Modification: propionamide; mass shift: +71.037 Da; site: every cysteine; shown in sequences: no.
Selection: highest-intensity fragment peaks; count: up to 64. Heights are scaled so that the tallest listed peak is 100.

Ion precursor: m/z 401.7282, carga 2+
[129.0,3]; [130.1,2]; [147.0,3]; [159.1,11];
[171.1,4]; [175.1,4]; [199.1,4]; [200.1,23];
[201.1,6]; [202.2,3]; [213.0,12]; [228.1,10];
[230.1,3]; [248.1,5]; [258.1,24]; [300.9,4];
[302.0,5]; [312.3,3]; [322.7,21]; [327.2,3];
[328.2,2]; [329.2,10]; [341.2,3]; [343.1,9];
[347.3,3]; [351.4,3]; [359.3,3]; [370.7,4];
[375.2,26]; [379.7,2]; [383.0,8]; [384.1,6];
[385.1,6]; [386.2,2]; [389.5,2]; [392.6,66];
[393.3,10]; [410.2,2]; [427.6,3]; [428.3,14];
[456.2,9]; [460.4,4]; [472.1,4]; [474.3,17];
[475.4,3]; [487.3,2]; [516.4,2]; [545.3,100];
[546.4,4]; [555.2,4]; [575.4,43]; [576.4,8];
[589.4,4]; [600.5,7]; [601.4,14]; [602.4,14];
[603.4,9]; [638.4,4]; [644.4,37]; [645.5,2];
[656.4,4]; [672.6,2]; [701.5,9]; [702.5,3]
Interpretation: TGVAVPMK (99%)
Modified residues: none | Error: -0.0 ppm | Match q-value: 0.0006 | Neutral mass: 801.442 Da | Order not fixed by the main ion series: P6-M7
Fragment matches:
- y_1, 147.0
- y_3, 375.2
- y_4, 474.3
- y_5, 545.3
- y_6, 644.4
- y_6^2+, 322.7
- y_7, 701.5
- b_2, 159.1
- b_3, 258.1
- b_4, 329.2
- b_5, 428.3
- b_7, 656.4
- b_5-18, 410.2
- b_7-18, 638.4
- a_3, 230.1
- precursor-18^2+, 392.6
- y_4 isotope, 475.4
- y_5 isotope, 546.4
- y_6 isotope, 645.5
- y_7 isotope, 702.5

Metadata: Sample conditions: run type: fraction series; organism: Methanosaeta and Candidatus Velamenicoccus archaeovorus (enrichment culture); material: cells; medium: methanogenic medium with limonene as carbon source; fraction: gel slice 02. Proteolysis: trypsin. For these measurements the instrument was LTQ Orbitrap Velos and fragmentation was done by CID. The fragment scans are low resolution (about ±0.5 m/z).